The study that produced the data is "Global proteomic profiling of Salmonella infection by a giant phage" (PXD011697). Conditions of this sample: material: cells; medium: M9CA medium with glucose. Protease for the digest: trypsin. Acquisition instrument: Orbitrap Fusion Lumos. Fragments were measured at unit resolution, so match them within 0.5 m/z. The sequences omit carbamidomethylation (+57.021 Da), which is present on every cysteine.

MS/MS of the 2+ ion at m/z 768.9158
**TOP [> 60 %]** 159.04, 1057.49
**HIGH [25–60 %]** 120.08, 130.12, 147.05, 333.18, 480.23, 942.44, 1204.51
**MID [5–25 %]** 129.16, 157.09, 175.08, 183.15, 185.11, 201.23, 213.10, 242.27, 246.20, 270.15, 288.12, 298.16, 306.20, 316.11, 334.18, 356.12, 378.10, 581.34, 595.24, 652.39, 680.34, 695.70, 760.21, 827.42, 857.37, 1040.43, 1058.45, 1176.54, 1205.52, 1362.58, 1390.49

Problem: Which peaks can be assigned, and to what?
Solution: 147.05: y1; 333.18: y2; 595.24: y4; 857.37: y6; 1057.49: y8; 270.15: b2; 581.34: b5; 680.34: b6; 827.42: b7; 942.44: b8; 1204.51: b10; 1390.49: b11; 130.12: y1-17; 316.11: y2-17; 242.27: a2; 652.39: a6; 1176.54: a10; 129.16: a1 or y1-18; 480.23: y3 or b4; 1362.58: y11-18 or a11; 120.08: F immonium; 159.04: W immonium; 1058.45: y8 isotope; 1205.52: b10 isotope

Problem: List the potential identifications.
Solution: {"RLPITVFDDFWK": "99%"}

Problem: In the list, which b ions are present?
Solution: b2, b5, b6, b7, b8, b10 and b11.